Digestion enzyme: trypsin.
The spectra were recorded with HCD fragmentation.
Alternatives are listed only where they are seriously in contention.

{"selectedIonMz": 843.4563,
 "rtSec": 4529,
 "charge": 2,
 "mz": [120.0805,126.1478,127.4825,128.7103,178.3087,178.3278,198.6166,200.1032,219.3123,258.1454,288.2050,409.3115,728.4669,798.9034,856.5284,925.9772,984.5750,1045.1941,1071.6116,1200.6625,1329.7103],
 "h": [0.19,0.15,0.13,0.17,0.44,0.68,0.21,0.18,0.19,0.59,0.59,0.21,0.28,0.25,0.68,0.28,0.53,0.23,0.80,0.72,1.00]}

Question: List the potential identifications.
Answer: SGIVEESQGALIVDLR
Est. probability: 0.99

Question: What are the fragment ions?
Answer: 288.21 = y2, 728.47 = y6, 856.53 = y8, 984.58 = y9, 1071.61 = y10, 1200.66 = y11, 1329.71 = y12, 258.15 = b3